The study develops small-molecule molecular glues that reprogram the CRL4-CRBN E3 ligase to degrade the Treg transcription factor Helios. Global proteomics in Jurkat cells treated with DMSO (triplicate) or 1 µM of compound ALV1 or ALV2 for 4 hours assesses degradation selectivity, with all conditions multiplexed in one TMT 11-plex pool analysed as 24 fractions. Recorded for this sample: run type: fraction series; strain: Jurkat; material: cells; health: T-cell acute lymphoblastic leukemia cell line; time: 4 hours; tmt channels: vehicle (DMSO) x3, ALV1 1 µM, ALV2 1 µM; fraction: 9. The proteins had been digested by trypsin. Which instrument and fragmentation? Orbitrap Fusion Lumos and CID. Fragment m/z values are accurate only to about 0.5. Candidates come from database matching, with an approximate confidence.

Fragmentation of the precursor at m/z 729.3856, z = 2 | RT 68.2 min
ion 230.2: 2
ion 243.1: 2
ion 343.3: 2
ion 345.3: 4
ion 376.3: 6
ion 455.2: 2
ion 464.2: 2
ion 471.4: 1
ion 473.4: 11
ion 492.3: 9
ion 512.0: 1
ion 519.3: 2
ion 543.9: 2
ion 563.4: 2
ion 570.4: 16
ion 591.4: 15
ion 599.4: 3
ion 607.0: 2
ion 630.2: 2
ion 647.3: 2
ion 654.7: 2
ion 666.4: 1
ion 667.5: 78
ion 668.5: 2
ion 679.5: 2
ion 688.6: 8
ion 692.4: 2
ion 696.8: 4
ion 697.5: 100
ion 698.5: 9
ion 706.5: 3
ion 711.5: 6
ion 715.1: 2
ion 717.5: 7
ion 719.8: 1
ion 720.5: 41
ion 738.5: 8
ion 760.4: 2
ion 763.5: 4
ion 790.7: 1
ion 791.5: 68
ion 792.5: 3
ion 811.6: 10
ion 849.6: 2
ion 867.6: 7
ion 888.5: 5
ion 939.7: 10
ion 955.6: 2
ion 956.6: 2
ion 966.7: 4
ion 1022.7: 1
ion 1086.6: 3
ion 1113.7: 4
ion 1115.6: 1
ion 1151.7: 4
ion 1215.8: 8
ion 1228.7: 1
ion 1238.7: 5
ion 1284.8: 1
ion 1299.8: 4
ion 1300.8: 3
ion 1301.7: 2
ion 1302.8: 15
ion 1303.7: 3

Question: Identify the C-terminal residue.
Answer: H, histidine.

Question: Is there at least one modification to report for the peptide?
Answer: Yes, modified as follows: a TMT 6/10/11-plex tag on the N-terminus and oxidation on M7.

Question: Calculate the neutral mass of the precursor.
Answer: Take the m/z, subtract 1.00728, multiply what remains by 2, and you get 1456.757 Da.

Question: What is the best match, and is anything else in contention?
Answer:
1) (tmt)-LQQVLQM(ox)ESH	98%

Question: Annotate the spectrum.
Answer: 243.1 is y2, 519.3 is y4, 760.4 is y6, 343.3 is b1, 471.4 is b2, 599.4 is b3, 698.5 is b4, 811.6 is b5, 939.7 is b6, 1086.6 is b7, 1215.8 is b8, 1302.8 is b9, 630.2 is y5-NH3, 1284.8 is b9-H2O, 720.5 is precursor-H2O^2, 1303.7 is b9 M+1

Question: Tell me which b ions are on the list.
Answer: b1, b2, b3, b4, b5, b6, b7, b8 and b9.

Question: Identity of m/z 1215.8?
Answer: That's b8 at m/z 1215.8, in other words the first 8 residues (LQQVLQME), charge 1+.